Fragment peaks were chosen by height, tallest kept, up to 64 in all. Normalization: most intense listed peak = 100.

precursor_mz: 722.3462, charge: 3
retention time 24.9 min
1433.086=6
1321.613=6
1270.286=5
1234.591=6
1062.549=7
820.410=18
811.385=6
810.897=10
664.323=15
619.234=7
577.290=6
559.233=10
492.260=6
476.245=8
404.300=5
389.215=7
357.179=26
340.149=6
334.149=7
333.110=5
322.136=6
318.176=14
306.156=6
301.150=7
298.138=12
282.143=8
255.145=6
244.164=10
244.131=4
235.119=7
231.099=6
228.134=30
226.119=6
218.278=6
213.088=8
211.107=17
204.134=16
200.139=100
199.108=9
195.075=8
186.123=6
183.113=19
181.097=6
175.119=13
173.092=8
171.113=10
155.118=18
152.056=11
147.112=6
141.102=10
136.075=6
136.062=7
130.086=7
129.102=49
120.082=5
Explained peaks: y1 (147.112); y2 (204.134); y3 (318.176); y4 (389.215); y5 (476.245); y6 (577.290); y7 (664.323); y9 (820.410); y11 (1062.549); y13 (1234.591); y14 (1321.613); y17 2+ (810.897); b2 (228.134); b3 (357.179); y1-H2O (129.102); y1-NH3 (130.086); y2-H2O (186.123); y3-NH3 (301.150); b2-NH3 (211.107); b3-NH3 (340.149); a2 (200.139); int PT-CO (171.113); int PT-H2O (181.097); int PT (199.108); int ET-H2O (213.088); int ET (231.099); int PTTSGD (559.233)
Putative peptide: NLETSPTTSGDNKGVSTSANGK
Est. probability: 0.99
Mass error: -3.5 ppm
Intensity explained: 65%
Backbone bonds with an ion: 14 of 21
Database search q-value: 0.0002
Precursor neutral mass: 2164.017 Da
Stretches of unproven order: N1-L2, T4-S5, P6-T8, G10-D11, N12-K13, G14-V15

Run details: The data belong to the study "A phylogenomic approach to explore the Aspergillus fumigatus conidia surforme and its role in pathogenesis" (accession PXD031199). Cleavage enzyme: trypsin. The mass spectrometer was Q Exactive HF.